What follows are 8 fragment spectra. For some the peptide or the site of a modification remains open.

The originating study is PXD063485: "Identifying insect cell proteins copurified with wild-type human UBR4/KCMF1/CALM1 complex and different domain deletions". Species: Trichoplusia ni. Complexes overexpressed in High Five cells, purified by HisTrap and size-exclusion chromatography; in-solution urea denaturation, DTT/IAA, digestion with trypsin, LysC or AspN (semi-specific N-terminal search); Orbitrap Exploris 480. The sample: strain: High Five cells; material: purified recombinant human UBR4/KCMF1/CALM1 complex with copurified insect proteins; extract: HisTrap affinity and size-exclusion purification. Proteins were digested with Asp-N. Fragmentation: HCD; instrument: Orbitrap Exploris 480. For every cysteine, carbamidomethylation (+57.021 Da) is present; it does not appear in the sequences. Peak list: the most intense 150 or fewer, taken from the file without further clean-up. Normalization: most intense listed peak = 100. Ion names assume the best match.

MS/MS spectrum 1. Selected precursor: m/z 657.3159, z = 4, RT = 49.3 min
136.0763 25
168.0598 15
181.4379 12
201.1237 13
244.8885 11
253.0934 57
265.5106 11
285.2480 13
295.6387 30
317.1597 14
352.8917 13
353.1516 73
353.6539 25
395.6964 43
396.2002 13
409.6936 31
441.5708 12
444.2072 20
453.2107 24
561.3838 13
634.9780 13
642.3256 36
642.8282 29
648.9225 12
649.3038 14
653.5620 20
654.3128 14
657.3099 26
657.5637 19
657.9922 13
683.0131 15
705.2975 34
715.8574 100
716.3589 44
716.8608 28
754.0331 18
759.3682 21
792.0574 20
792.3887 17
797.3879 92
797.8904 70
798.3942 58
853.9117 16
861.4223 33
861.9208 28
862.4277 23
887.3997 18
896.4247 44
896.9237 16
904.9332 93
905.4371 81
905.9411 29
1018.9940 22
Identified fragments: y12++ at 642.3256 | y13++ at 715.8574 | y14++ at 797.3879 | y15++ at 861.4223 | y16++ at 904.9332 | y18++ at 1018.9940 | y21+++ at 792.0574 | b2+ at 253.0934 | b4+ at 453.2107 | b5++ at 295.6387 | b6+ at 705.2975 | b6++ at 353.1516 | b7++ at 409.6936 | b15++ at 887.3997 | y16-NH3++ at 896.4247 | b8-H2O++ at 444.2072 | internal VT at 201.1237 | imm. Y at 136.0763 | b6++ M+1 at 353.6539 | y12++ M+1 at 642.8282 | y13++ M+1 at 716.3589 | y13++ M+2 at 716.8608 | y21+++ M+1 at 792.3887 | y14++ M+1 at 797.8904 | y14++ M+2 at 798.3942 | y15++ M+1 at 861.9208 | y15++ M+2 at 862.4277 | y16-NH3++ M+1 at 896.9237 | y16++ M+1 at 905.4371 | y16++ M+2 at 905.9411
Peptide call: DHVTHDISQYFGCGRTGRHKPSA (0.90)
Monoisotopic mass: 2625.2255 Da
Share of listed intensity explained: 77%
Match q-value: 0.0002
Taxon: Trichoplusia ni
Stretches of unproven order: D1-H2, V3-T4, G12-R15, T16-A23

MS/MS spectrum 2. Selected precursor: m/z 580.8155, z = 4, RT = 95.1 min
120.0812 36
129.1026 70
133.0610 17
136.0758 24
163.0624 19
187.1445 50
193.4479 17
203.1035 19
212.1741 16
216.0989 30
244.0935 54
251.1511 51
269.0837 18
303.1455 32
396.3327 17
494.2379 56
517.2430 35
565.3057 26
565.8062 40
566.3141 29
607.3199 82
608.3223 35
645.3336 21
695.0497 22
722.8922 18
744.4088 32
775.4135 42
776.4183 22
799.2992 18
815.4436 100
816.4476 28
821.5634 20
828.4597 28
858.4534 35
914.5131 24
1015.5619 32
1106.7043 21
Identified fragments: y2+ at 303.1455 | y4+ at 517.2430 | y5+ at 645.3336 | y6+ at 744.4088 | y7+ at 815.4436 | y8+ at 914.5131 | y9+ at 1015.5619 | y10++ at 565.3057 | y13++ at 722.8922 | b2+ at 244.0935 | b4+ at 494.2379 | b5+ at 607.3199 | b7+ at 775.4135 | b8-H2O+ at 858.4534 | a2+ at 216.0989 | internal TT at 203.1035 | internal IH at 251.1511 | imm. F at 120.0812 | b5+ M+1 at 608.3223 | b7+ M+1 at 776.4183 | y7+ M+1 at 816.4476
Peptide call: DQIHLPATTTLNTVAVKVDHF (0.99)
Monoisotopic mass: 2319.2223 Da
Share of listed intensity explained: 66%
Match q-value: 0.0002
Taxon: Trichoplusia ni
Stretches of unproven order: D1-Q2, I3-H4, P6-A7, T9-L11, V18-D19, H20-F21

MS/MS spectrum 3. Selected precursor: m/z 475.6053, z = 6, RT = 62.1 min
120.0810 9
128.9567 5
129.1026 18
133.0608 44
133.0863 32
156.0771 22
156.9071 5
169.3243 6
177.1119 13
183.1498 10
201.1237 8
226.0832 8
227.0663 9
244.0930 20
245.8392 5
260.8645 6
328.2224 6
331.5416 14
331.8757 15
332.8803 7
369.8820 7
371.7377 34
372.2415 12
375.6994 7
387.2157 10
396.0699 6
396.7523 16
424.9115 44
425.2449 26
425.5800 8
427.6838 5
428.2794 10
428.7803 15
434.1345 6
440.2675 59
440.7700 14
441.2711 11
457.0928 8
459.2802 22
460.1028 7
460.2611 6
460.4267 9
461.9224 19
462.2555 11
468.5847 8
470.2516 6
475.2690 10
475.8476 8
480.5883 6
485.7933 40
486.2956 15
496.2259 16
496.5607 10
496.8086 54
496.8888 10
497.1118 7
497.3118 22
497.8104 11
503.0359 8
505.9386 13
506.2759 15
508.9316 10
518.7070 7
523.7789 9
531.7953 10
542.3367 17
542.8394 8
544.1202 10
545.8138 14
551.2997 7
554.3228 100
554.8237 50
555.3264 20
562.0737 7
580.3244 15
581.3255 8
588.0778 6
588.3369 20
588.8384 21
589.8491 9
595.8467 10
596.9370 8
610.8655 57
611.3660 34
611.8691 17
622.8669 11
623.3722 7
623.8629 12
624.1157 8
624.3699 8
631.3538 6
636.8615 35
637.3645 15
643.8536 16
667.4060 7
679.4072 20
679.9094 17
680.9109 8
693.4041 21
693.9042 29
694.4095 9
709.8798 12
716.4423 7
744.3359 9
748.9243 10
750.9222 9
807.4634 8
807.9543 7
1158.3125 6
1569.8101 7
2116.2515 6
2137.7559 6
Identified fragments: y1+ at 156.0771 | y6++ at 396.7523 | y7++ at 440.2675 | y8++ at 496.8086 | y8+++ at 331.5416 | y9++ at 554.3228 | y9+++ at 369.8820 | y10++ at 610.8655 | y11++ at 667.4060 | b2+ at 244.0930 | b11++ at 709.8798 | b12+++ at 505.9386 | y9-NH3++ at 545.8138 | b2-H2O+ at 226.0832 | b2-NH3+ at 227.0663 | y8+++ M+1 at 331.8757 | y7++ M+1 at 440.7700 | y7++ M+2 at 441.2711 | y8++ M+1 at 497.3118 | y8++ M+2 at 497.8104 | b12+++ M+1 at 506.2759 | y9++ M+1 at 554.8237 | y9++ M+2 at 555.3264 | y10++ M+1 at 611.3660 | y10++ M+2 at 611.8691
Peptide call: DQLLIRQERHEPLLDLSVKRPRH (0.90)
Monoisotopic mass: 2847.5944 Da
Share of listed intensity explained: 37%
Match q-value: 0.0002
Taxon: Trichoplusia ni
Stretches of unproven order: D1-Q2, L3-E11, V18-R22

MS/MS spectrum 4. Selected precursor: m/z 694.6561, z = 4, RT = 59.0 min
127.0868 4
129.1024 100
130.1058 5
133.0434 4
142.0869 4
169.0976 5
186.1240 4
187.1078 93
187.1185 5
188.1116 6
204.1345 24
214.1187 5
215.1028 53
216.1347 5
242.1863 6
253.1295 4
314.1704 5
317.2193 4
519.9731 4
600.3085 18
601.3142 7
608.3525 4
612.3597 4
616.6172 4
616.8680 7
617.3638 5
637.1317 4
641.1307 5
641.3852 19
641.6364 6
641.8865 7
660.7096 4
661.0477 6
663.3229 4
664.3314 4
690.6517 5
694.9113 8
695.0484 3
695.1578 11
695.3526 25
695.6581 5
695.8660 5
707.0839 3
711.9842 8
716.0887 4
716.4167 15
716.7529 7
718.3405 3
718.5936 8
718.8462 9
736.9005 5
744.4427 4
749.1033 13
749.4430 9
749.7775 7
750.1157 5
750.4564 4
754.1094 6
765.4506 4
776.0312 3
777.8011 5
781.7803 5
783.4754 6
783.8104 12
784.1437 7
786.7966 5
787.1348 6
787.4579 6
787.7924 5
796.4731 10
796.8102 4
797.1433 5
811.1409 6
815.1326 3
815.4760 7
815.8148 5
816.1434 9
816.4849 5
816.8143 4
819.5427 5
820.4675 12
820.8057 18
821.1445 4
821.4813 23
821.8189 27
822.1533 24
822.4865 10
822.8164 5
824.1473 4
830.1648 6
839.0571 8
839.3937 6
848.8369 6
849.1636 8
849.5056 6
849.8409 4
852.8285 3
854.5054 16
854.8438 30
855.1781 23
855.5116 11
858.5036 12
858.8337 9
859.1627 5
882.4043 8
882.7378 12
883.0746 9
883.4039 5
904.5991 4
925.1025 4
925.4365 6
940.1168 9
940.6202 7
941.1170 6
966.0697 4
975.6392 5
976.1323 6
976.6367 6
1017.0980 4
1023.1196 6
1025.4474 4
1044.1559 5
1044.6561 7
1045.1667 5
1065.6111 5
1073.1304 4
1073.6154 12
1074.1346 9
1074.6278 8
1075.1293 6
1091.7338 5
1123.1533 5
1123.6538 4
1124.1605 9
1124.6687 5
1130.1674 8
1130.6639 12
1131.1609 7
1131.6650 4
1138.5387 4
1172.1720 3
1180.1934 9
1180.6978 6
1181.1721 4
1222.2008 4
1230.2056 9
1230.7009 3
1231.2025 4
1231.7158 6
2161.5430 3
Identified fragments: y2+ at 204.1345 | y3+ at 317.2193 | y13++ at 711.9842 | y14++ at 776.0312 | y15++ at 819.5427 | y17++ at 904.5991 | y18++ at 940.1168 | y19++ at 975.6392 | y20++ at 1044.1559 | y21++ at 1124.1605 | y22+++ at 783.4754 | y23+++ at 821.4813 | y24+++ at 854.5054 | y24++++ at 641.1307 | b2+ at 215.1028 | b3+ at 314.1704 | b10+ at 1025.4474 | b11+ at 1138.5387 | b22+++ at 787.4579 | b23++ at 1230.2056 | b23+++ at 820.4675 | y2-H2O+ at 186.1240 | b22-NH3++ at 1172.1720 | a2+ at 187.1078 | imm. C(cam) at 133.0434 | a2+ M+1 at 188.1116 | y22+++ M+1 at 783.8104 | y22+++ M+2 at 784.1437 | b22+++ M+1 at 787.7924 | b23+++ M+1 at 820.8057 | b23+++ M+2 at 821.1445 | y23+++ M+1 at 821.8189 | y23+++ M+2 at 822.1533 | y23+++ M+3 at 822.4865 | y24+++ M+1 at 854.8438 | y24+++ M+2 at 855.1781 | y24+++ M+3 at 855.5116 | y18++ M+1 at 940.6202 | y18++ M+2 at 941.1170 | y19++ M+1 at 976.1323 | y19++ M+2 at 976.6367 | y20++ M+1 at 1044.6561 | y20++ M+2 at 1045.1667 | y21++ M+1 at 1124.6687 | b23++ M+1 at 1230.7009 | b23++ M+2 at 1231.2025
Peptide call: DVVNTCHAAGISKKTVKLRPIAVIKG (0.99)
Monoisotopic mass: 2774.5953 Da
Share of listed intensity explained: 42%
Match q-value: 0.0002
Taxon: Trichoplusia ni
Stretches of unproven order: D1-V2, K14-A22, K25-G26

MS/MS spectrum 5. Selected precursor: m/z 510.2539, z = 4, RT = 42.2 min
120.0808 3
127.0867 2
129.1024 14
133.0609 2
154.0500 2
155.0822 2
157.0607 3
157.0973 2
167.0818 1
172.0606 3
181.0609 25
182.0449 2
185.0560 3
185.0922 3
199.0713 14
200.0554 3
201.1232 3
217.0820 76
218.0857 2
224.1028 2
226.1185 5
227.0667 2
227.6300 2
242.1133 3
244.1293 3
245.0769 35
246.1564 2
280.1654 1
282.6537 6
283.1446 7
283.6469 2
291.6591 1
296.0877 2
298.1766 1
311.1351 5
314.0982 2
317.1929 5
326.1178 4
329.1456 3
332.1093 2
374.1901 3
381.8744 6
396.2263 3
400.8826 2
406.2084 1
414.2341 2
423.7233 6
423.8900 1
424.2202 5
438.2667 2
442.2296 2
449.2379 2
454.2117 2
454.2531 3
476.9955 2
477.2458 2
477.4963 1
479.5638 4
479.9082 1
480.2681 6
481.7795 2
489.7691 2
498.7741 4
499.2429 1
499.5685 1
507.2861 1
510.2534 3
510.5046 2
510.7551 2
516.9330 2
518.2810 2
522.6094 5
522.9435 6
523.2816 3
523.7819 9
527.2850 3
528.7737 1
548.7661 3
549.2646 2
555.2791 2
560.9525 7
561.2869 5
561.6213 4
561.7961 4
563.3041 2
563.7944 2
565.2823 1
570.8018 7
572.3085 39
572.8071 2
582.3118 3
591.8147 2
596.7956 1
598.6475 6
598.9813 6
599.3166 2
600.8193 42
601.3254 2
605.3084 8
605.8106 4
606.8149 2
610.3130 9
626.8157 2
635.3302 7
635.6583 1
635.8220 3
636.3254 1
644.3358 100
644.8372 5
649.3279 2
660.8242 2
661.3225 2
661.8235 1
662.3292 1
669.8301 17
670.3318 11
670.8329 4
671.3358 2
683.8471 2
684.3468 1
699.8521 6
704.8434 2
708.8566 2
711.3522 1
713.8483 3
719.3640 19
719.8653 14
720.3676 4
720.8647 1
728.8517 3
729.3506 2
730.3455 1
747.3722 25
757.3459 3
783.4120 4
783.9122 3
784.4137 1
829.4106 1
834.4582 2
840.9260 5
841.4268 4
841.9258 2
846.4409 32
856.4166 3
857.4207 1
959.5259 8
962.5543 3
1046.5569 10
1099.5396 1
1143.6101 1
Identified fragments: y2+ at 246.1564 | y3+ at 317.1929 | y4+ at 454.2531 | y4++ at 227.6300 | y5+ at 582.3118 | y5++ at 291.6591 | y9++ at 548.7661 | y10++ at 605.3084 | y11++ at 669.8301 | y12++ at 719.3640 | y12+++ at 479.9082 | y13++ at 783.4120 | y13+++ at 522.6094 | y14++ at 840.9260 | y14+++ at 560.9525 | y15+++ at 598.6475 | y15++++ at 449.2379 | b2+ at 245.0769 | b12++ at 728.8517 | y5-NH3+ at 565.2823 | y5-NH3++ at 283.1446 | y10-NH3++ at 596.7956 | y11-H2O++ at 660.8242 | y11-NH3++ at 661.3225 | b2-H2O+ at 227.0667 | a2+ at 217.0820 | precursor++++ at 510.2534 | a2+ M+1 at 218.0857 | y5-NH3++ M+1 at 283.6469 | precursor++++ M+1 at 510.5046 | precursor++++ M+2 at 510.7551 | y13+++ M+1 at 522.9435 | y13+++ M+2 at 523.2816 | y9++ M+1 at 549.2646 | y14+++ M+1 at 561.2869 | y14+++ M+2 at 561.6213 | y15+++ M+1 at 598.9813 | y15+++ M+2 at 599.3166 | y10++ M+1 at 605.8106 | y11-NH3++ M+1 at 661.8235 | y11-NH3++ M+2 at 662.3292 | y11++ M+1 at 670.3318 | y11++ M+2 at 670.8329 | y11++ M+3 at 671.3358 | y12++ M+1 at 719.8653 | y12++ M+2 at 720.3676 | y12++ M+3 at 720.8647 | b12++ M+1 at 729.3506 | y13++ M+1 at 783.9122 | y13++ M+2 at 784.4137 | y14++ M+1 at 841.4268 | y14++ M+2 at 841.9258
Peptide call: DELDKVELQRDDQHARA (0.99)
Monoisotopic mass: 2036.9875 Da
Share of listed intensity explained: 36%
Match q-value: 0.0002
Taxon: Trichoplusia ni
Stretches of unproven order: D1-E2, Q9-D12, R16-A17

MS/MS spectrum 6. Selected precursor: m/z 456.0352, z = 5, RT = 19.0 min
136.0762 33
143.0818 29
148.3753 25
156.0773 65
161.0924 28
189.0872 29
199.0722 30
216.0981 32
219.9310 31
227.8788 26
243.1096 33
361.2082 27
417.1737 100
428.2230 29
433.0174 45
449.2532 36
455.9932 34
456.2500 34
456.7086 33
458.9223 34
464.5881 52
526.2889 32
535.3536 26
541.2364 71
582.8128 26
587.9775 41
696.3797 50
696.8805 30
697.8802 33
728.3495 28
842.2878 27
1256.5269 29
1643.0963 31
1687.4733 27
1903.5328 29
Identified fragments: y1+ at 156.0773 | y2+ at 243.1096 | y4+ at 417.1737 | b5+ at 541.2364 | b12++ at 696.3797 | b12+++ at 464.5881 | internal HTLP at 449.2532 | b12++ M+1 at 696.8805
Peptide call: DGRPDKRKSHTLPSQGVSSSH (0.90)
Monoisotopic mass: 2275.1418 Da
Share of listed intensity explained: 35%
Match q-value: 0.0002
Taxon: Trichoplusia ni
Stretches of unproven order: D1-D5, K6-L12, P13-V17

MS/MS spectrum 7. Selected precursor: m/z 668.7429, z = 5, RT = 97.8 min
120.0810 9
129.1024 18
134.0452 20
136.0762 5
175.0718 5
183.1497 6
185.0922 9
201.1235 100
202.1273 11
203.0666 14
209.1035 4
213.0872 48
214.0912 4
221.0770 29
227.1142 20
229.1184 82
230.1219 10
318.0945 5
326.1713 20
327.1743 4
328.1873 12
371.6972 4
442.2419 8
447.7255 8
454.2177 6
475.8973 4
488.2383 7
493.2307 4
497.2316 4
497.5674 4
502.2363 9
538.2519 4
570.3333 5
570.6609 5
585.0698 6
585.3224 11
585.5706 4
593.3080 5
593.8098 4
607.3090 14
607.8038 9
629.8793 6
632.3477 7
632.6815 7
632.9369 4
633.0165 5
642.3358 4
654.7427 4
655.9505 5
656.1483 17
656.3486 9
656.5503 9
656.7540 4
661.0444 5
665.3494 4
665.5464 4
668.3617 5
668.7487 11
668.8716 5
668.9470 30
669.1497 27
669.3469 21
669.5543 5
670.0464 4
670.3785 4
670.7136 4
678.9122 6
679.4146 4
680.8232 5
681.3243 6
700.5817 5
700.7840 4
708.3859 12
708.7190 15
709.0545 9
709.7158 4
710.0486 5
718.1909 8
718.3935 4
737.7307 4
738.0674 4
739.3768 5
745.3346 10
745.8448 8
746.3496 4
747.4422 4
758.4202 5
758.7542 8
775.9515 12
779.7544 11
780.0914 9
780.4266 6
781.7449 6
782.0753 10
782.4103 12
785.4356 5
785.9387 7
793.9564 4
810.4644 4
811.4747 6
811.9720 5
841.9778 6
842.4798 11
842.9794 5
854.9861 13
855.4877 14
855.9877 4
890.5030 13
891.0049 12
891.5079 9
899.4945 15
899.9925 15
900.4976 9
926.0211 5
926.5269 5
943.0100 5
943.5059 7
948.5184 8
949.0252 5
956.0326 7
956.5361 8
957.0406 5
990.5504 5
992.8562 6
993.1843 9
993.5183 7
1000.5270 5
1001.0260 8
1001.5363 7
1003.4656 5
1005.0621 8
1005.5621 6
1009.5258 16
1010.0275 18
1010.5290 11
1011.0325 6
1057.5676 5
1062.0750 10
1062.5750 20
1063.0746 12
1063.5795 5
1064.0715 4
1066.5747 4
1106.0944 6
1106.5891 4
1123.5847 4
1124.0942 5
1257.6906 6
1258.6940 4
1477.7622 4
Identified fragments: y2+ at 227.1142 | y12++ at 678.9122 | y13++ at 747.4422 | y14++ at 775.9515 | y15++ at 811.4747 | y16++ at 854.9861 | y17++ at 890.5030 | y18++ at 926.0211 | y19++ at 990.5504 | y22+++ at 779.7544 | b4+ at 442.2419 | b5+ at 570.3333 | b7++ at 371.6972 | b9+ at 1003.4656 | b9++ at 502.2363 | b11++ at 607.3090 | b12++ at 680.8232 | b12+++ at 454.2177 | b13+++ at 497.2316 | b28+++ at 992.8562 | y2-H2O+ at 209.1035 | b9-H2O++ at 493.2307 | precursor-CH4SO^5 at 655.9505 | precursor-NH3^5 at 665.3494 | precursor^5 at 668.7487 | b13+++ M+1 at 497.5674 | precursor-CH4SO^5 M+1 at 656.1483 | precursor-CH4SO^5 M+2 at 656.3486 | precursor-CH4SO^5 M+3 at 656.5503 | precursor-NH3^5 M+1 at 665.5464 | precursor^5 M+1 at 668.9470 | precursor^5 M+2 at 669.1497 | precursor^5 M+3 at 669.3469 | y12++ M+1 at 679.4146 | b12++ M+1 at 681.3243 | y22+++ M+1 at 780.0914 | y22+++ M+2 at 780.4266 | y15++ M+1 at 811.9720 | y16++ M+1 at 855.4877 | y16++ M+2 at 855.9877 | y17++ M+1 at 891.0049 | y17++ M+2 at 891.5079 | y18++ M+1 at 926.5269 | b28+++ M+1 at 993.1843 | b28+++ M+2 at 993.5183
Peptide call: DRGIKGDCTPLM[Oxidation]EAASAGHVDIVRLLIAHHA (0.99)
Monoisotopic mass: 3338.6976 Da
Share of listed intensity explained: 29%
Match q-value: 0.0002
Taxon: Trichoplusia ni
Stretches of unproven order: D1-I4, G6-D7, C8-T9, P10-L11, V20-A28, H30-A31

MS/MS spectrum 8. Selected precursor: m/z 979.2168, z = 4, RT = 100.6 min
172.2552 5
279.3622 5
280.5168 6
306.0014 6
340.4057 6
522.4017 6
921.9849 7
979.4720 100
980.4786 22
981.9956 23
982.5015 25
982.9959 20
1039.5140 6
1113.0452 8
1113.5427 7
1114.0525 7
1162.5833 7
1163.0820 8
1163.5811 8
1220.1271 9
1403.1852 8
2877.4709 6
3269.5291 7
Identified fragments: y18++ at 981.9956 | y19++ at 1039.5140 | y20++ at 1113.0452 | y21++ at 1162.5833 | y18++ M+1 at 982.5015 | y18++ M+2 at 982.9959 | y20++ M+1 at 1113.5427 | y20++ M+2 at 1114.0525 | y21++ M+1 at 1163.0820 | y21++ M+2 at 1163.5811
Peptide call: [Acetyl]-SGPNGM[Oxidation]LYGGDEIGALVFDPGHHSLRVGYAQEDTPKA (0.60)